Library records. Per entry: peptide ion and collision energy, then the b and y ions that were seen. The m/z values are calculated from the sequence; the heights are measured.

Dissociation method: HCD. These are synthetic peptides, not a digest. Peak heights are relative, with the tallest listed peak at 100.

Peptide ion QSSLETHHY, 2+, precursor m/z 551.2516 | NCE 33
973.4374/26 "y8"
886.4053/41 "y7"
799.3734/19 "y6"
686.2892/59 "y5"
557.2466/48 "y4"
460.7147/26 "b8^2"
456.1990/33 "y3"
443.7063/7 "y7^2"
400.1903/8 "y6^2"
319.1401/100 "y2"
303.1299/6 "b3"
216.0979/17 "b2"
182.0812/14 "y1"

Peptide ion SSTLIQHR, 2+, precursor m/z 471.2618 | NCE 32
767.4523/34 "y6"
666.4045/50 "y5"
553.3205/100 "y4"
440.2365/68 "y3"
427.7458/5 "y7^2"
384.2298/21 "y6^2"
333.7059/5 "y5^2"
312.1779/17 "y2"
277.1639/7 "y4^2"
276.1190/9 "b3"
175.1190/57 "y1"
175.0713/16 "b2"

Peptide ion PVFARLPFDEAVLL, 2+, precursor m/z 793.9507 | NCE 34
1342.7155/33 "b12"
1243.6470/79 "b11"
1172.6099/44 "b10"
1043.5673/52 "b9"
928.5403/17 "b8"
745.4243/26 "y13^2"
728.4034/10 "b13^2"
684.4191/30 "b6"
622.3271/38 "b11^2"
586.8086/100 "b10^2"
571.3351/21 "b5"
522.2873/32 "b9^2"
415.2340/9 "b4"
245.1860/59 "y2"
197.1284/90 "b2"
132.1019/42 "y1"

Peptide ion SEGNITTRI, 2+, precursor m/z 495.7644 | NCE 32
903.4894/2 "y8"
859.4268/1 "b8"
774.4468/100 "y7"
717.4254/15 "y6"
603.3824/30 "y5"
501.2303/4 "b5"
490.2984/83 "y4"
430.2170/1 "b8^2"
389.2507/18 "y3"
388.1463/10 "b4"
302.1949/1 "y5^2"
288.2030/4 "y2"
274.1034/9 "b3"
245.6528/1 "y4^2"
217.0819/44 "b2"
132.1019/1 "y1"

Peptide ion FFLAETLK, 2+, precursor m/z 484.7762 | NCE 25
821.4767/17 "y7"
674.4083/100 "y6"
561.3243/29 "y5"
490.2871/5 "y4"
479.2653/1 "b4"
411.2420/4 "y7^2"
408.2282/4 "b3"
361.2445/2 "y3"
337.7078/2 "y6^2"
295.1441/41 "b2"
260.1969/1 "y2"
147.1128/2 "y1"

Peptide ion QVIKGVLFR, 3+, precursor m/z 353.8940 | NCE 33
832.5403/2 "y7"
719.4563/21 "y6"
591.3613/85 "y5"
534.3398/15 "y4"
435.2714/100 "y3"
416.7738/1 "y7^2"
360.2318/12 "y6^2"
322.1874/88 "y2"
228.1343/2 "b2"
218.1394/3 "y3^2"
175.1190/58 "y1"
161.5973/1 "y2^2"